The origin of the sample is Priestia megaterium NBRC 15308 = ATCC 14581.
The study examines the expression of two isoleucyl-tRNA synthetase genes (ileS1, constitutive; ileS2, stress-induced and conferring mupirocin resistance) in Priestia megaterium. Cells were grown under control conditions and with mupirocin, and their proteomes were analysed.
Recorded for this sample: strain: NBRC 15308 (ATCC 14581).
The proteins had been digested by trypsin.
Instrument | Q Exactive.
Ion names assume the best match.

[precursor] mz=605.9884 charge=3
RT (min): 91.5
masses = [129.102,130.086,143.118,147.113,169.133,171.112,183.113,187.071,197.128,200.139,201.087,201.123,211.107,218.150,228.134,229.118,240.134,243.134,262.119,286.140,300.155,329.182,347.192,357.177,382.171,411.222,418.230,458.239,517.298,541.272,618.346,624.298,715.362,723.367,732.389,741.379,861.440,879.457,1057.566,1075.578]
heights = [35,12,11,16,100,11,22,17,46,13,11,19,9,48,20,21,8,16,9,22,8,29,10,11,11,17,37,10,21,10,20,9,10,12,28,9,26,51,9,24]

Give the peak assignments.
129.102 (y1-H2O); 130.086 (y1-NH3); 143.118 (internal-GL-CO); 147.113 (y1); 169.133 (internal-VP-CO); 171.112 (internal-GL); 187.071 (internal-EG); 197.128 (internal-VP); 200.139 (a3); 201.087 (internal-AE); 201.123 (y2-NH3); 211.107 (internal-EV-H2O); 218.150 (y2); 228.134 (b3); 229.118 (internal-EV); 243.134 (internal-LE); 262.119 (internal-FN); 286.140 (internal-VEG); 300.155 (internal-GLE); 329.182 (y3-H2O); 347.192 (y3); 357.177 (b4); 418.230 (y4); 458.239 (internal-PVFN); 517.298 (y5); 618.346 (y6); 624.298 (b7-H2O); 715.362 (y7-NH3); 723.367 (b8-H2O); 732.389 (y7); 741.379 (b8); 861.440 (y8-H2O); 879.457 (y8); 1057.566 (y10-H2O); 1075.578 (y10)

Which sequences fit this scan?
GGLEVEGVPVFNTVAEAK
Conf.: very strong
Next best: none

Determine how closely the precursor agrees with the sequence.
Error +1.1 ppm vs. calculated m/z 605.9878.

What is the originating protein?
Succinate--CoA ligase [ADP-forming] subunit alpha (sucD, A0A0B6AQA9), residues 44 to 61.